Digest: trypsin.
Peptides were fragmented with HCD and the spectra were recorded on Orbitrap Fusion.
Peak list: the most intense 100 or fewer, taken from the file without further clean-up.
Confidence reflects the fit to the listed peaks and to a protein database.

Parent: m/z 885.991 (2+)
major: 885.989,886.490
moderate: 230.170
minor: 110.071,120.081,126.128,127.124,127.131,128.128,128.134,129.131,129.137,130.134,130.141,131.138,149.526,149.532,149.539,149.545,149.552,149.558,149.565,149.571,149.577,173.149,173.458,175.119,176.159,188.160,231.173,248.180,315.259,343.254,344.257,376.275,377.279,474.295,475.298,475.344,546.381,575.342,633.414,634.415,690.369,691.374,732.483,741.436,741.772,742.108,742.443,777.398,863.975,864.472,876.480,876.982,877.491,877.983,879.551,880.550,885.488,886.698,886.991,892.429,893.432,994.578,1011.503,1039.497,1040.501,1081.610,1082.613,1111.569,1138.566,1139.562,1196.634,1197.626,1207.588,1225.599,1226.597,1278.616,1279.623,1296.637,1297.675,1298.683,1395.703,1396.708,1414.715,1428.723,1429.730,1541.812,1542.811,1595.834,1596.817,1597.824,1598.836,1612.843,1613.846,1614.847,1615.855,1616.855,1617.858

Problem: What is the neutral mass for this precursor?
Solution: 1769.967 Da, calculated as (m/z − 1.00728) × 2.

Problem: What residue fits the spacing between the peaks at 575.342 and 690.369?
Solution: A residue mass of 115.027, that of aspartate (D), matches the observed gap of 115.027.

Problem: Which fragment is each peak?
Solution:
376.275	y(1)
475.344	y(2)
546.381	y(3)
633.414	y(4)
732.483	y(5)
879.551	y(6)
994.578	y(7)
1081.610	y(8)
1196.634	y(9)
1297.675	y(10)
1428.723	y(11)
343.254	b(1)
474.295	b(2)
575.342	b(3)
690.369	b(4)
777.398	b(5)
892.429	b(6)
1039.497	b(7)
1138.566	b(8)
1225.599	b(9)
1296.637	b(10)
1395.703	b(11)
1207.588	b(9)-H2O
1278.616	b(10)-H2O
315.259	a(1)
1011.503	a(7)
876.982	precursor-H2O 2+
885.989	precursor 2+
120.081	immonium F
230.170	intact tag
126.128	tag reporter
127.124	tag reporter
127.131	tag reporter
128.128	tag reporter
128.134	tag reporter
129.131	tag reporter
129.137	tag reporter
130.134	tag reporter
130.141	tag reporter
131.138	tag reporter
231.173	intact tag M+1
344.257	b(1) M+1
377.279	y(1) M+1
475.298	b(2) M+1
634.415	y(4) M+1
691.374	b(4) M+1
877.491	precursor-H2O 2+ M+1
880.550	y(6) M+1
886.490	precursor 2+ M+1
886.991	precursor 2+ M+2
893.432	b(6) M+1
1040.501	b(7) M+1
1082.613	y(8) M+1
1139.562	b(8) M+1
1226.597	b(9) M+1
1279.623	b(10)-H2O M+1
1298.683	y(10) M+1
1396.708	b(11) M+1
1429.730	y(11) M+1

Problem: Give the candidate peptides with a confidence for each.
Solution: (tmt)-LMTDSDFVSAVK(tmt)
Confidence: 0.99
Other candidates: none

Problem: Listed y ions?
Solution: y1, y2, y3, y4, y5, y6, y7, y8, y9, y10 and y11.

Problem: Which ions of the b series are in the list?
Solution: b1, b2, b3, b4, b5, b6, b7, b8, b9, b10 and b11.

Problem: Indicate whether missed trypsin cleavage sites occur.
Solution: The peptide contains none.